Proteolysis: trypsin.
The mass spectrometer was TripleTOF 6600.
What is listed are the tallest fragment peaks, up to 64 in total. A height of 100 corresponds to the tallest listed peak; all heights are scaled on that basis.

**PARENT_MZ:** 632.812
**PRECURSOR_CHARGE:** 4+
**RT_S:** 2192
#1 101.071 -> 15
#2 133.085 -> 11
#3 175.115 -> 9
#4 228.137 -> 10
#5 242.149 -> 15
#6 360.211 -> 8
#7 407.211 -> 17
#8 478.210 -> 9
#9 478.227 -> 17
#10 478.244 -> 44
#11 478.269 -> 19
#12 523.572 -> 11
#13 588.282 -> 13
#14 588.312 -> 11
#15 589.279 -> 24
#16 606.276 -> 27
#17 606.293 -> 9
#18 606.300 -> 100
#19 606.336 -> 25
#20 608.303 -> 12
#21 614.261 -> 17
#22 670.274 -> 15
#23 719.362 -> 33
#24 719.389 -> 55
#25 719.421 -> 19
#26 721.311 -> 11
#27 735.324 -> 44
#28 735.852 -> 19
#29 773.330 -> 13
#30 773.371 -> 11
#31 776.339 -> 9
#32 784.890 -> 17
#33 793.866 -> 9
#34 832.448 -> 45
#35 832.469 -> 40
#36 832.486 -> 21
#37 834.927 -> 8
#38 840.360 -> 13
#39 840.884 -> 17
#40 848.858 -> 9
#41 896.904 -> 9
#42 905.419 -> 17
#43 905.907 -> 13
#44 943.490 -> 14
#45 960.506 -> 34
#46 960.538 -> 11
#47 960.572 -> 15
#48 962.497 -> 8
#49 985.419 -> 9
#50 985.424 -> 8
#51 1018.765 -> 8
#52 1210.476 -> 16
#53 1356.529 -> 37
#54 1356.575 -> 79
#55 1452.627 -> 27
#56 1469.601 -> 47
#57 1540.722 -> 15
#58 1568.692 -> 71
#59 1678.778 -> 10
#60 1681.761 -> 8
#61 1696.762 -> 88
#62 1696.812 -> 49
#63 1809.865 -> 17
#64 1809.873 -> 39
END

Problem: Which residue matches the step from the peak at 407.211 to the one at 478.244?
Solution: The distance between the peaks is 71.033, which fits the residue mass of alanine (A), 71.037.

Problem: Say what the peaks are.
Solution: 101.071 [imm. Q] | 242.149 [int(QL)] | 407.211 [y3] | 478.244 [y4] | 523.572 [b13+++] | 588.282 [y5-H2O] | 589.279 [y5-NH3] | 606.300 [y5] | 614.261 [b10++] | 670.274 [b11-NH3++] | 719.389 [y6] | 735.324 [b12++] | 773.330 [b6] | 776.339 [b13-NH3++] | 832.469 [y7] | 896.904 [b15-NH3++] | 905.419 [b15++] | 943.490 [y8-NH3] | 960.538 [y8] | 985.424 [b8] | 1210.476 [b10-NH3] | 1356.575 [b11] | 1452.627 [b12-NH3] | 1540.722 [a13] | 1568.692 [b13] | 1678.778 [b14-H2O] | 1696.762 [b14] | 1809.865 [b15]

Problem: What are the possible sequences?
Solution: RDDKEEPDNQELVQLLQATMR (confident)

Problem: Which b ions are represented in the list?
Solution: b6, b8, b10, b11, b12, b13, b14 and b15.

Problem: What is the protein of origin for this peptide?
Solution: Ig-like domain-containing protein (T265_12484, A0A075AD58), residues 1375 to 1395; the same sequence is also encoded elsewhere (other genes: 1).